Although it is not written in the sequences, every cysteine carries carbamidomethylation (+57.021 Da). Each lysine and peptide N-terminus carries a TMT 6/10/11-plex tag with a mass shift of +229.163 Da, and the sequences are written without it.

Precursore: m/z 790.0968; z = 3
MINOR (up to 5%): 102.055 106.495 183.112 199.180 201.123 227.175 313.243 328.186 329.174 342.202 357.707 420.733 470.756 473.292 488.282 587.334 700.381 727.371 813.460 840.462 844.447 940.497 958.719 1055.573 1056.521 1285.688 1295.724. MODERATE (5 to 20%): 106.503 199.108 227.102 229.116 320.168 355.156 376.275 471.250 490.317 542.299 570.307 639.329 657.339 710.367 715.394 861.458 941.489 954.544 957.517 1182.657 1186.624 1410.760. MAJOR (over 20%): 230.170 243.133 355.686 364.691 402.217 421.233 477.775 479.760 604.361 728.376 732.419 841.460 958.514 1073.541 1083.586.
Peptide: GDPASALLEVLDPEQNNK
Assignment confidence: confident
Formula: C97[13C]8H172N24[15N]2O35 | Theoretical neutral mass: 2367.2687 Da | Precursor mass error: -0.1 ppm | Share of listed intensity explained: 75% | Bonds covered: 15 of 17 | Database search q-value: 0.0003 | Source protein: Lon protease (lon, A0A5P6NBC9) | Location: 428-445 | Species: Qipengyuania flava | Neutral mass: 2367.269 Da | Order not shown by the fragments: G1-D2, P3-A4
Assignments:
imm(E): 102.055
internal PE-CO: 199.108
internal LL-CO: 199.180
internal EV-CO: 201.123
internal PE: 227.102
internal LL: 227.175
internal EV: 229.116
cleaved tag: 230.170
internal LE: 243.133
internal VLD: 328.186
internal LEV: 342.202
y1: 376.275
b2: 402.217
y6-H2O^2: 470.756
y6-NH3^2: 471.250
y2-NH3: 473.292
y6^2: 479.760
y2: 490.317
b4: 570.307
y3-NH3: 587.334
y3: 604.361
b5-H2O: 639.329
b5: 657.339
a6: 700.381
b6-H2O: 710.367
y4-NH3: 715.394
b6: 728.376
y4: 732.419
a7: 813.460
b7: 841.460
y5: 861.458
y6-H2O: 940.497
y6-NH3: 941.489
b8: 954.544
y6: 958.514
y7-NH3: 1056.521
y7: 1073.541
b9: 1083.586
b10: 1182.657
y8: 1186.624
y9: 1285.688
b12: 1410.760

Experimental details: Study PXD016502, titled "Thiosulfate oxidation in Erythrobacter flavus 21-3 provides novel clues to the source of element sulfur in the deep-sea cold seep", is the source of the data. The specimen is from Qipengyuania flava. Experimental condition: strain: 21-3; genome: CP032228; material: cells; genotype: wild type; medium: 2216E marine broth in artificial seawater. Proteins were digested with trypsin. Instrument and fragmentation method: Q Exactive Plus, HCD.